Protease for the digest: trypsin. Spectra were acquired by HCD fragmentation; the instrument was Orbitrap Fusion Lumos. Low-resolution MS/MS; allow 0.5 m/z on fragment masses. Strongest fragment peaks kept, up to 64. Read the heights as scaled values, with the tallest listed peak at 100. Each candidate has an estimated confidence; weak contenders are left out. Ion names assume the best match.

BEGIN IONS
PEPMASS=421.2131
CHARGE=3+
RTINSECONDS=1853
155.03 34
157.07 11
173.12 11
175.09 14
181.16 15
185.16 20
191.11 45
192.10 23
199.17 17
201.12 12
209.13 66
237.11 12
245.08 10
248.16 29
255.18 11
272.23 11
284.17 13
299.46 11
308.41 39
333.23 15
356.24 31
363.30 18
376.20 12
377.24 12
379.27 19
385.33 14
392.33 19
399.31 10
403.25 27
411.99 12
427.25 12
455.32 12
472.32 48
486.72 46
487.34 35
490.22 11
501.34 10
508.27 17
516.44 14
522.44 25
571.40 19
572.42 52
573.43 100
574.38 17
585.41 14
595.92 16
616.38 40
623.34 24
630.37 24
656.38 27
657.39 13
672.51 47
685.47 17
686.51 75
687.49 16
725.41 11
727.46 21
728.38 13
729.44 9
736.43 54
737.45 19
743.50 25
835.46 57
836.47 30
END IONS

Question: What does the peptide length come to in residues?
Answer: Number of residues: 11.

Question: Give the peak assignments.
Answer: 248.16 is y2 +TK, 379.27 is y3 +M, 508.27 is y4 +E, 623.34 is y5 +D, 736.43 is y6 +I, 835.46 is y7 +V, 486.72 is y8^2 +H, 522.44 is y9^2 +A, 595.92 is y10^2 +F, 427.25 is b4, 201.12 is b2-18, 272.23 is b3-18, 191.11 is a2, 737.45 is y6 13C, 836.47 is y7 13C

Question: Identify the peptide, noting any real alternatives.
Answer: AFAHVIDEMTK, probability 99%

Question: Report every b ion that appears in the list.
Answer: b4.

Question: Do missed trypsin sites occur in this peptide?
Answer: None.

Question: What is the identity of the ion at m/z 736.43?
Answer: m/z 736.43 is assigned as y6, that is, the last 6 residues (IDEMTK), charge 1+.